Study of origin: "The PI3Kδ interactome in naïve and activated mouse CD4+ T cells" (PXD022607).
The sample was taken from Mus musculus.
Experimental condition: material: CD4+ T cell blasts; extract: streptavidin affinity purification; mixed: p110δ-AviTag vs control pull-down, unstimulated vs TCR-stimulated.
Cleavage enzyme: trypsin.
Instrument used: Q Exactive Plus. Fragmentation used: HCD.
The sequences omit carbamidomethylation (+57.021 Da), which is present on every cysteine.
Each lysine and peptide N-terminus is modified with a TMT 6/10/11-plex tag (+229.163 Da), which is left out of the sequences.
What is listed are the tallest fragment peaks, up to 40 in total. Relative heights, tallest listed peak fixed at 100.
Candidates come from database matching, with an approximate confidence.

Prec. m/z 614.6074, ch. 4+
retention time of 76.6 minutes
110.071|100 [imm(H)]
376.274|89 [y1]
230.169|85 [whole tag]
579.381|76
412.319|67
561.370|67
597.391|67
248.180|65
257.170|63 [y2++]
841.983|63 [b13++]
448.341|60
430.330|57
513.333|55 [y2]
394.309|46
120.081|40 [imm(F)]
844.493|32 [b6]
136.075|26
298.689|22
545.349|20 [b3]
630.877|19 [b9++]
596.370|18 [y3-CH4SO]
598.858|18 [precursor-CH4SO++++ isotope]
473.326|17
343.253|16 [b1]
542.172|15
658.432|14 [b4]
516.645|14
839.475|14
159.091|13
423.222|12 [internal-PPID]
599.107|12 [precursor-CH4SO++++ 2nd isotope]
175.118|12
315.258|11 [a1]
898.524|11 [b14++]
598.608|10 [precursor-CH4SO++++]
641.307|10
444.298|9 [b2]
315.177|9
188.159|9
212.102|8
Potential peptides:
1. LTTLADLFRPPIDLM[Oxidation]HK	0.99
Mods: oxidation on M15
Monoisotopic mass: 2454.4074 Da
Matched intensity: 51%
Cleavages seen: 10 of 16
Source protein: UBX domain-containing protein 7 (Ubxn7, Q6P5G6)
Location: 113-129
Protein's organism: Mus musculus
Neutral mass: 2454.400 Da